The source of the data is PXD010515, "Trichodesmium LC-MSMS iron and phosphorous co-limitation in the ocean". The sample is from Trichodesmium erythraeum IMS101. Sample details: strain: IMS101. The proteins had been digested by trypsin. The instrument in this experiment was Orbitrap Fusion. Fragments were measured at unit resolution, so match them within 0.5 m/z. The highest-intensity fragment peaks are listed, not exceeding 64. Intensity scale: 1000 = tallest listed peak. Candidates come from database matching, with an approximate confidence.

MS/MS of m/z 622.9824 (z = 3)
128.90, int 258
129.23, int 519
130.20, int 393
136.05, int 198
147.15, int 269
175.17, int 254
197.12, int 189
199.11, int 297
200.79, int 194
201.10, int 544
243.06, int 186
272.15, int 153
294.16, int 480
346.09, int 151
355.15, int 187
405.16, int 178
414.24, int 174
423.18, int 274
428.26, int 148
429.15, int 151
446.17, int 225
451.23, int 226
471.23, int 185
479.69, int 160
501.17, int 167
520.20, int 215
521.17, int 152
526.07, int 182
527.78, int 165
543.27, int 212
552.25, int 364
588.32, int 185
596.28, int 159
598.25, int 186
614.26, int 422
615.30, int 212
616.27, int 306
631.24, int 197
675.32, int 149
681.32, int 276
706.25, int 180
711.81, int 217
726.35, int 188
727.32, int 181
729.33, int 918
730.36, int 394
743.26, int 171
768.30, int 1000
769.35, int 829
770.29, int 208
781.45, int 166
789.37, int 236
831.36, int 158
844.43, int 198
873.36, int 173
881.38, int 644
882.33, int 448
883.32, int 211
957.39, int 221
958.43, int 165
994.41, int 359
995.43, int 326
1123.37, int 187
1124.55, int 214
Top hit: KSDN(deam)GKLELLSEEEFK (95%)
Modifications: deamidation on N4
Calculated mass: 1865.9258 Da
Error: -0.3 ppm
Intensity explained: 37%
Backbone bonds with an ion: 10 of 15
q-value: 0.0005
Protein's organism: Trichodesmium erythraeum
Measured neutral mass: 1865.925 Da
Fragment assignments:
y_6: 768.30
y_7: 881.38
y_2: 294.16
y_7 M+1: 882.33
b_6-NH3: 614.26
y_4: 552.25
y_8: 994.41
b_2-NH3: 199.11
y_5: 681.32
y_3: 423.18
y_1: 147.15
b_4: 446.17
y_12 2+: 711.81
b_6-NH3 M+1: 615.30
b_6: 631.24
b_7-H2O: 726.35
y_3-H2O: 405.16
b_8: 873.36
b_4-NH3: 429.15
b_8-H2O 2+ or b_4-H2O: 428.26